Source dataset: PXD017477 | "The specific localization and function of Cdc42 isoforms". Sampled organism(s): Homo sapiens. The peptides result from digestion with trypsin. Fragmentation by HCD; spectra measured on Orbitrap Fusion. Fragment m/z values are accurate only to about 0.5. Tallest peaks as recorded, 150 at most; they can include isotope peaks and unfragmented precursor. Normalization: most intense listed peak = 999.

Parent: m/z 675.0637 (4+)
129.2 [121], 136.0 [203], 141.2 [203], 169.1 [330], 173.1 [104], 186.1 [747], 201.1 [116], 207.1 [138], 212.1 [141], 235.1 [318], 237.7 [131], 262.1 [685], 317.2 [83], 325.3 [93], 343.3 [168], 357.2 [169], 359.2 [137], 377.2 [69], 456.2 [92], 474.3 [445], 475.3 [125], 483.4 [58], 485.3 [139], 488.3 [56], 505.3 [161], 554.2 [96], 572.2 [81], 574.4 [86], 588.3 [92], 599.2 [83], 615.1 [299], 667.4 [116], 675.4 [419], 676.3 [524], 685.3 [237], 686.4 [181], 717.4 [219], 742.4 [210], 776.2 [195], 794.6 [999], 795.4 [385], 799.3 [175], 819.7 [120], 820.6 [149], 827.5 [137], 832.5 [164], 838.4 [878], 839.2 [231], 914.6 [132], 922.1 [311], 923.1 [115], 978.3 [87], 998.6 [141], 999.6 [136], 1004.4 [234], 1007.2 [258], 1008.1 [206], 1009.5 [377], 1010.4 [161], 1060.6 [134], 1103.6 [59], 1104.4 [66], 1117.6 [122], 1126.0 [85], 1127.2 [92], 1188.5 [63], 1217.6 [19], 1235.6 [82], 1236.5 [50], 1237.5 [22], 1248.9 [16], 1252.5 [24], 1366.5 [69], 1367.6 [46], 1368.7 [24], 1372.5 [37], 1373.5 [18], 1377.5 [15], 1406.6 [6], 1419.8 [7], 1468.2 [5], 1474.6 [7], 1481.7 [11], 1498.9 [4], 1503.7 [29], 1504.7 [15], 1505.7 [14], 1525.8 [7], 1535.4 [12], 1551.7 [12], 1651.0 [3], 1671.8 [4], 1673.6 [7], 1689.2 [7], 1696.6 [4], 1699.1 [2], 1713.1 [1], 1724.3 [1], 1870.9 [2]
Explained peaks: 262.1 y2; 377.2 y3; 474.3 y4; 237.7 y4 2+; 588.3 y5; 685.3 y6; 343.3 y6 2+; 799.3 y7; 1009.5 y9; 505.3 y9 2+; 819.7 y14 2+; 794.6 y21 3+; 838.4 y22 3+; 186.1 b2; 317.2 b3; 1551.7 b14; 776.2 b14 2+; 1007.2 b18 2+; 1060.6 y18-H2O 2+; 169.1 b2-NH3; 357.2 b4-NH3; 827.5 b8-H2O; 1103.6 b20-H2O 2+; 456.2 b5-NH3 or y4-H2O; 742.4 y19 3+ or b20 3+; 475.3 y4 isotope; 1010.4 y9 isotope
Assignment: ANMGVSREDVTFEDHPLNPNPDSR
ID confidence: 0.90
Modified residues: none; Elemental formula: C112H173N35O41S; Calculated monoisotopic mass: 2696.2249 Da; Species: Homo sapiens; Neutral mass: 2696.226 Da; Order not fixed by the main ion series: A1-N2, G4-V10, T11-D14, P16-L17, S23-R24